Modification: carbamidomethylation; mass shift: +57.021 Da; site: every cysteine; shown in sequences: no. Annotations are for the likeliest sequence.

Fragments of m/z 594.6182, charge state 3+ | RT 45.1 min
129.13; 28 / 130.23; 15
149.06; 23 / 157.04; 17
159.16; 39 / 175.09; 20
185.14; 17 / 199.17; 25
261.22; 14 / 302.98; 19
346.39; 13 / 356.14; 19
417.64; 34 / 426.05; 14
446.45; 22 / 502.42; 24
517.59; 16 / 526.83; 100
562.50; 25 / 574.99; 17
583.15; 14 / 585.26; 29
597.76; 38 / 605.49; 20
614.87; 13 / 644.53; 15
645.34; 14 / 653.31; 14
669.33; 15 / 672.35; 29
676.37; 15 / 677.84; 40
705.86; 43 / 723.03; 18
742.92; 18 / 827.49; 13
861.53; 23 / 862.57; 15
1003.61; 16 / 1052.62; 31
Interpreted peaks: y1 +R at 175.09, y4 +ALS at 446.45, y9 at 1052.62, y9²⁺ at 526.83, y10²⁺ +A at 562.50, y11²⁺ +A at 597.76, y12²⁺ +C at 677.84, b2 +AG at 129.13, b8 or y14²⁺ at 827.49, imm(W) at 159.16
Peptide: AGLWCAAPENHEALSR
Estimated confidence: high, 99%
Modifications: only the fixed ones
Theoretical neutral mass: 1780.8315 Da
Mass error: +0.7 ppm
Share of listed intensity explained: 38%
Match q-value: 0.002
Protein match: Putative nitrate transporter component, nrtA (TK0001_0815, A0A2N9AJ77)
Position in protein: 233-248
Protein's organism: Methylorubrum extorquens
Residues the ladder does not order: A1-G2, L3-W4, P8-E12, A13-S15

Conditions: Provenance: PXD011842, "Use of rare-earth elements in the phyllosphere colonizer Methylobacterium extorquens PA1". Species: Methylorubrum extorquens PA1. Experimental condition: strain: PA1; material: bacterial cells. Peptides were generated by digestion with trypsin. Instrument: Orbitrap Fusion, HCD. Expect fragment mass errors of up to 0.5 m/z.